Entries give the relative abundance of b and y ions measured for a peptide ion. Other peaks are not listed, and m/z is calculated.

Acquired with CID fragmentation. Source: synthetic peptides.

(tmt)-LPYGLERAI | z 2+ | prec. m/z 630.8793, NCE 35
343.254 37 b1
359.240 7 y3
440.307 1 b2
459.756 2 y8++
488.283 2 y4
529.813 25 b7++
565.332 8 b8++
601.367 4 y5
603.370 6 b3
658.388 5 y6
660.392 6 b4
773.476 9 b5
821.452 3 y7
902.518 11 b6
918.504 100 y8

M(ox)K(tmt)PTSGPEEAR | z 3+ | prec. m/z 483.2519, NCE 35
175.119 5 y1
246.156 4 y2
253.154 13 b2++
301.680 10 b3++
329.661 8 y6++
352.204 16 b4++
373.177 4 y7++
375.199 4 y3
395.720 24 b5++
424.231 14 b6++
472.228 100 y9++
472.757 62 b7++
504.241 6 y4
505.301 71 b2
537.279 5 b8++
601.294 17 y5
602.353 12 b3
637.318 7 b10++
650.857 4 y10++
658.315 19 y6
703.401 2 b4
745.348 11 y7
846.395 2 y8
847.455 2 b6
943.448 12 y9
944.507 6 b7

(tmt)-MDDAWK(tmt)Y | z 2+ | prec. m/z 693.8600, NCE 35
361.211 9 b1
476.238 39 b2
513.758 30 y6++
539.339 18 y2
591.265 100 b3
603.323 44 b6++
662.302 60 b4
725.418 10 y3
796.456 85 y4
848.381 9 b5
911.482 34 y5
1026.509 12 y6

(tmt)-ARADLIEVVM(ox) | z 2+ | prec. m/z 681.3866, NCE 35
265.122 9 y2
364.190 3 y3
435.274 5 b6++
493.233 2 y4
499.795 29 b7++
549.329 71 b8++
598.864 100 b9++
606.317 2 y5
643.372 15 b4
719.401 5 y6
756.457 3 b5
869.541 11 b6
998.583 18 b7
1097.652 26 b8
1196.720 15 b9

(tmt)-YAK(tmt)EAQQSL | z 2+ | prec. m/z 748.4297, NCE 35
347.193 1 y3
393.234 5 b1
464.271 13 b2
475.251 16 y4
511.308 11 b5++
516.798 7 y7++
575.337 33 b6++
639.366 77 b7++
682.882 100 b8++
821.529 3 b3
950.571 7 b4
1021.608 6 b5
1032.589 9 y7
1103.626 8 y8
1149.667 8 b6

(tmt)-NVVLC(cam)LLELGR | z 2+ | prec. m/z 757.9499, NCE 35
232.140 2 y2
344.213 47 b1
345.224 36 y3
443.282 52 b2
474.267 8 y4
542.350 60 b3
587.351 12 y5
655.434 40 b4
700.435 16 y6
815.465 41 b5
860.466 46 y7
928.549 52 b6
973.550 85 y8
1041.633 33 b7
1072.618 100 y9
1170.675 59 b8
1171.687 52 y10
1283.760 9 b9
1340.781 11 b10

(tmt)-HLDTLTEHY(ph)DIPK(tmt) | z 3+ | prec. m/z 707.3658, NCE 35
367.229 4 b1
376.276 16 y1
455.763 2 b6++
472.738 7 y5++
473.328 100 y2
480.313 3 b2
520.285 4 b7++
541.268 23 y6++
586.413 23 y3
588.814 13 b8++
595.340 25 b3
605.789 2 y7++
656.313 9 y8++
696.388 7 b4
701.440 5 y4
710.329 3 b9++
763.379 27 y10++
767.842 93 b10++
809.472 9 b5
820.892 6 y11++
824.385 50 b11++
872.911 4 b12++
877.434 6 y12++
910.520 6 b6
944.469 15 y5
1039.562 19 b7
1081.528 2 y6
1176.621 1 b8

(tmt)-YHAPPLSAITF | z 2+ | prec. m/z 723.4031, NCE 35
267.134 3 y2
380.218 1 y3
393.234 1 b1
398.221 1 b5++
454.763 22 b6++
498.279 11 b7++
530.292 9 b2
533.798 100 b8++
590.340 96 b9++
601.330 39 b3
640.864 53 b10++
698.382 3 b4
748.424 2 y7
845.477 22 y8
908.519 11 b6
916.514 3 y9
995.551 2 b7
1066.588 9 b8
1179.672 8 b9

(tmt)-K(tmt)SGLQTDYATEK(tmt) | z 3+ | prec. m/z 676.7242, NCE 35
294.218 1 b1++
366.244 2 b3++
376.276 9 y1
420.737 6 y5++
422.786 4 b4++
486.816 14 b5++
505.318 8 y2
528.774 1 y7++
537.340 5 b6++
587.428 3 b1
594.853 100 b7++
606.366 19 y3
649.346 1 y9++
711.903 20 b9++
731.482 1 b3
762.427 6 b10++
826.948 7 b11++
840.466 21 y5
844.566 2 b4
955.493 6 y6
972.624 2 b5
1056.541 4 y7
1188.699 2 b7

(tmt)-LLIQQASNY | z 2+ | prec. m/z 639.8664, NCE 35
296.124 28 y2
343.254 10 b1
383.156 38 y3
454.193 17 y4
456.338 17 b2
569.422 79 b3
582.252 28 y5
697.481 55 b4
710.310 41 y6
823.394 7 y7
825.540 59 b5
896.577 100 b6
936.479 7 y8
983.609 72 b7
1097.652 14 b8

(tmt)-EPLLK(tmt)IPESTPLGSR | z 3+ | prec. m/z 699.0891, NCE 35
319.172 1 y3
359.213 39 b1
432.257 1 y4
456.266 2 b2
472.246 3 y9++
520.349 75 b5++
528.788 1 y10++
529.309 10 y5
569.350 5 b3
576.891 100 b6++
625.418 3 b7++
630.357 3 y6
682.434 10 b4
707.417 8 y11++
717.389 28 y7
733.455 5 b9++
763.959 8 y12++
783.979 20 b10++
820.501 2 y13++
846.432 5 y8
869.027 84 y14++
889.047 12 b12++
917.558 7 b13++
943.484 93 y9
961.074 13 b14++
1039.692 3 b5
1056.568 12 y10
1152.776 4 b6
1413.826 1 y11

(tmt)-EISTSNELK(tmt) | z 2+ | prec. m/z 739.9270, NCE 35
359.213 54 b1
376.276 100 y1
460.766 8 y6++
472.297 54 b2
489.360 62 y2
504.282 12 y7++
559.329 46 b3
560.824 33 y8++
618.402 21 y3
660.377 67 b4
732.445 46 y4
747.409 8 b5
819.477 38 y5
861.452 38 b6
920.525 29 y6
990.494 62 b7
1007.557 92 y7
1103.578 88 b8
1120.641 67 y8

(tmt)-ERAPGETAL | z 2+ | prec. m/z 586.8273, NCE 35
203.139 5 y2
304.187 2 y3
342.206 2 b4++
359.213 16 b1
370.716 4 b5++
435.238 89 b6++
485.761 80 b7++
490.251 4 y5
515.314 26 b2
521.280 100 b8++
658.341 10 y7
740.425 3 b5
814.442 19 y8
869.468 12 b6
970.516 9 b7
1041.553 5 b8

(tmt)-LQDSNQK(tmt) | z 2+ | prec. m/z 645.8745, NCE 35
343.254 4 b1
376.276 4 y1
471.313 4 b2
474.751 1 y6++
504.334 2 y2
586.340 24 b3
618.377 100 y3
673.372 1 b4
705.409 22 y4
787.415 2 b5
820.436 4 y5
915.473 2 b6
948.495 5 y6